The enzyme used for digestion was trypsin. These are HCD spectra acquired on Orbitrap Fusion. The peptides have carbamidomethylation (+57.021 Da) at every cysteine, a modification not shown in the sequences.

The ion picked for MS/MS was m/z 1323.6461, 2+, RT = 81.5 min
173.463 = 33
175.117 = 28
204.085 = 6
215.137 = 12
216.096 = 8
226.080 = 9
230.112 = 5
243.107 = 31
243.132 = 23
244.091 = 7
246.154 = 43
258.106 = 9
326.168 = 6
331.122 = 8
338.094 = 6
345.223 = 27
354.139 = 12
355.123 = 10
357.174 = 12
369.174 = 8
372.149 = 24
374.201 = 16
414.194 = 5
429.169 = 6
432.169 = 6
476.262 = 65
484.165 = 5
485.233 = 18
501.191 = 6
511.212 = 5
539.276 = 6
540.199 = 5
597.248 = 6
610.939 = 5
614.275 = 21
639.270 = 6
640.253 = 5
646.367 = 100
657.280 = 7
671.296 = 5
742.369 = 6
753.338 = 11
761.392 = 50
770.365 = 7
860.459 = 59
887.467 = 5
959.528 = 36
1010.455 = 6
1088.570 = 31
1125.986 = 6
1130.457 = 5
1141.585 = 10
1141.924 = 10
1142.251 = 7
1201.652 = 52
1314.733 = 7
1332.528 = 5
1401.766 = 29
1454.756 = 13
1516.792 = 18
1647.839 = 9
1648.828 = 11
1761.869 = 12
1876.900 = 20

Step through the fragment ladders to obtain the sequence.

For the precursor at m/z 1323.6461 in charge state 2+, the neutral mass is 2645.278 Da.

y series | from C-terminus | start H2O + H+ (19.018):
y1 175.117: +156.099 = R
y2 246.154: +71.037 = A
y3 345.223: +99.069 = V
y4 476.262: +131.039 = M
y6 646.367: +170.105 = perhaps A + V, or G + L/I (order unknown)
y7 761.392: +115.025 = D
y8 860.459: +99.067 = V
y9 959.528: +99.069 = V
y10 1088.570: +129.042 = E
y11 1201.652: +113.082 = L/I
y12 1314.733: +113.081 = L/I
y13 1401.766: +87.033 = S
y14 1516.792: +115.026 = D
y15 1647.839: +131.047 = M
y16 1761.869: +114.030 = N
y17 1876.900: +115.031 = D
MH+ exceeds the last y ion by 769.38, corresponding to a gap that this step does not resolve

With a proton (1.007) as the starting point, the b ladder from the N-terminus reads:
b2 243.132: +242.125 = perhaps E + L/I, or K + N (order unknown)
b3 357.174: +114.042 = N
b4 485.233: +128.059 = Q
b5 614.275: +129.042 = E
b6 671.296: +57.021 = G
b7 770.365: +99.069 = V
b ion 1332.528: +562.163 = a gap that this step does not resolve

Sequence with mass gaps: <gap 242.125>NQEGVDNMDSLLEVVD<gap 170.105>MVAR. Leu and Ile weigh the same, so both are written L.

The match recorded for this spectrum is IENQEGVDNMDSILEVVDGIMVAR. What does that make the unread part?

The gap of 242.125 is IE, calculated 242.127.
The gap of 170.105 is GI, calculated 170.106.
Peptide mass: 2645.268 Da (calculated).

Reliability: near certain
Ions assigned: 175.117 y_1 | 246.154 y_2 | 345.223 y_3 | 476.262 y_4 | 646.367 y_6 | 761.392 y_7 | 860.459 y_8 | 959.528 y_9 | 1088.570 y_10 | 1201.652 y_11 | 1314.733 y_12 | 1401.766 y_13 | 1516.792 y_14 | 1647.839 y_15 | 1761.869 y_16 | 1876.900 y_17 | 243.132 b_2 | 357.174 b_3 | 485.233 b_4 | 614.275 b_5 | 671.296 b_6 | 770.365 b_7 | 1332.528 b_12 | 597.248 b_5-NH3 | 753.338 b_7-NH3 | 215.137 a_2 | 742.369 a_7 | 216.096 int(EN-CO) | 226.080 int(EN-H2O) | 230.112 int(QE-CO) | 243.107 int(NQ) | 244.091 int(EN) | 258.106 int(QE) | 354.139 int(ENQ-H2O) | 372.149 int(ENQ) | 414.194 int(QEGV) | 429.169 int(NQEG) | 501.191 int(ENQE)